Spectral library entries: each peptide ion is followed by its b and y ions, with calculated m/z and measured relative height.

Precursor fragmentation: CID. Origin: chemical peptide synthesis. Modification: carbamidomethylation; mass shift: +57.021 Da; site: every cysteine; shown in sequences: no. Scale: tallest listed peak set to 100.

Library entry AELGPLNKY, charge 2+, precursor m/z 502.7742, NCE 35
```text
(182.081 57) (y1+)
(201.087 50) (b2+)
(269.155 5) (y4++)
(310.176 13) (y2+)
(314.171 25) (b3+)
(317.682 7) (y5++)
(346.192 7) (y6++)
(371.193 22) (b4+)
(402.734 100) (y7++)
(412.237 42) (b8++)
(424.219 15) (y3+)
(467.256 7) (y8++)
(468.245 5) (b5+)
(581.329 13) (b6+)
(634.356 43) (y5+)
(691.377 83) (y6+)
(695.372 17) (b7+)
(804.461 77) (y7+)
(823.467 73) (b8+)
```

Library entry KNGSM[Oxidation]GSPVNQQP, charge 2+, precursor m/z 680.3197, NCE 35
```text
(243.145 2) (b2+)
(244.129 1) (y2+)
(372.188 2) (y3+)
(486.231 5) (y4+)
(534.234 4) (b5+)
(558.759 5) (b11++)
(585.299 1) (y5+)
(591.255 7) (b6+)
(622.788 100) (b12++)
(826.405 1) (y8+)
(874.409 14) (b9+)
(973.441 1) (y9+)
(988.452 4) (b10+)
(1116.510 10) (b11+)
(1117.494 7) (y11+)
(1244.569 2) (b12+)
```

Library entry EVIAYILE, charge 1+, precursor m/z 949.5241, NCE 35
```text
(342.202 3) (b3+)
(413.239 4) (b4+)
(537.292 4) (y4+)
(576.303 41) (b5+)
(608.329 3) (y5+)
(689.387 100) (b6+)
(721.413 4) (y6+)
(802.471 75) (b7+)
```

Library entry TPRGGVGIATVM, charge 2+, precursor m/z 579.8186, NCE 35
```text
(249.127 26) (y2+)
(350.174 6) (y3+)
(355.209 6) (b3+)
(369.716 6) (b8++)
(405.235 10) (b9++)
(412.230 3) (b4+)
(421.212 16) (y4+)
(455.759 45) (b10++)
(469.252 6) (b5+)
(505.293 100) (b11++)
(529.295 3) (y11++)
(534.296 3) (y5+)
(568.320 13) (b6+)
(738.426 45) (b8+)
(809.463 35) (b9+)
(910.510 42) (b10+)
(1009.579 10) (b11+)
```

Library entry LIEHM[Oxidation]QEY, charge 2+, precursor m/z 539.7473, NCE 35
```text
(182.081 33) (y1+)
(227.175 4) (b2+)
(247.142 1) (b4++)
(311.124 3) (y2+)
(384.689 2) (b6++)
(426.663 3) (y6++)
(439.182 1) (y3+)
(449.210 59) (b7++)
(493.277 2) (b4+)
(586.218 1) (y4+)
(640.312 2) (b5+)
(723.277 2) (y5+)
(768.371 11) (b6+)
(852.319 11) (y6+)
(897.413 100) (b7+)
```

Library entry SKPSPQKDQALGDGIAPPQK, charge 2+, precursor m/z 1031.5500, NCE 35
```text
(372.224 10) (y3+)
(400.219 3) (b4+)
(469.277 99) (y4+)
(497.272 1) (b5+)
(540.314 16) (y5+)
(625.330 2) (b6+)
(653.398 4) (y6+)
(655.341 1) (y13++)
(676.844 1) (b13++)
(710.420 81) (y7+)
(753.425 10) (b7+)
(797.415 3) (b16++)
(825.446 6) (y8+)
(831.944 30) (y16++)
(845.942 3) (b17++)
(868.452 20) (b8+)
(875.460 3) (y17++)
(882.468 22) (y9+)
(923.987 100) (y18++)
(958.497 17) (b19++)
(988.034 12) (y19++)
(995.552 15) (y10+)
(996.511 14) (b9+)
(1066.589 6) (y11+)
(1067.548 11) (b10+)
(1180.632 14) (b11+)
(1194.648 28) (y12+)
(1237.654 1) (b12+)
(1309.675 16) (y13+)
(1352.680 72) (b13+)
(1437.770 6) (y14+)
(1522.786 16) (b15+)
(1565.828 2) (y15+)
(1593.823 93) (b16+)
(1662.881 8) (y16+)
(1690.876 2) (b17+)
```

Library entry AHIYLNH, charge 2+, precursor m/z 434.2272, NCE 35
```text
(156.077 14) (y1+)
(209.103 88) (b2+)
(243.129 1) (b4++)
(270.120 6) (y2+)
(322.187 66) (b3+)
(356.692 2) (b6++)
(383.204 7) (y3+)
(398.709 34) (y6++)
(485.251 4) (b4+)
(546.267 53) (y4+)
(598.335 6) (b5+)
(659.351 100) (y5+)
(712.378 18) (b6+)
```

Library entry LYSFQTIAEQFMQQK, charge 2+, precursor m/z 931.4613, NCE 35
```text
(275.171 3) (y2+)
(364.187 1) (b3+)
(403.230 12) (y3+)
(534.270 17) (y4+)
(612.308 2) (y10++)
(639.314 8) (b5+)
(676.337 1) (y11++)
(681.339 29) (y5+)
(740.361 7) (b6+)
(749.872 4) (y12++)
(793.388 9) (y13++)
(809.397 25) (y6+)
(853.445 18) (b7+)
(874.919 4) (y14++)
(938.440 25) (y7+)
(1009.477 100) (y8+)
(1053.525 10) (b9+)
(1122.561 23) (y9+)
(1181.584 10) (b10+)
(1223.609 37) (y10+)
(1328.652 14) (b11+)
(1351.667 12) (y11+)
(1459.693 14) (b12+)
(1498.736 3) (y12+)
(1585.768 6) (y13+)
(1587.751 9) (b13+)
(1715.810 8) (b14+)
```

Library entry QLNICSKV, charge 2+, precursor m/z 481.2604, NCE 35
```text
(242.150 10) (b2+)
(246.181 9) (y2+)
(247.126 1) (y4++)
(333.213 30) (y3+)
(356.193 3) (b3+)
(360.689 11) (y6++)
(417.231 2) (y7++)
(422.721 36) (b7++)
(469.277 9) (b4+)
(493.244 100) (y4+)
(606.328 16) (y5+)
(629.308 4) (b5+)
(716.340 6) (b6+)
(720.371 34) (y6+)
(833.455 2) (y7+)
(844.435 6) (b7+)
```

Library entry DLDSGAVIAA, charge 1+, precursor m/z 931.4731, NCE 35
```text
(444.282 1) (y5+)
(559.236 6) (b6+)
(588.335 1) (y7+)
(658.304 36) (b7+)
(703.362 1) (y8+)
(771.388 95) (b8+)
(842.425 100) (b9+)
```

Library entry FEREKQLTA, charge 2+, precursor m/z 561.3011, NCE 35
```text
(191.103 18) (y2+)
(277.118 8) (b2+)
(280.674 2) (y5++)
(304.187 4) (y3+)
(345.682 3) (b5++)
(409.711 12) (b6++)
(423.246 7) (y7++)
(432.245 9) (y4+)
(433.219 13) (b3+)
(466.253 95) (b7++)
(487.767 6) (y8++)
(516.777 100) (b8++)
(560.340 2) (y5+)
(689.383 8) (y6+)
(690.357 34) (b5+)
(818.416 26) (b6+)
(845.484 4) (y7+)
(931.500 34) (b7+)
(974.527 2) (y8+)
```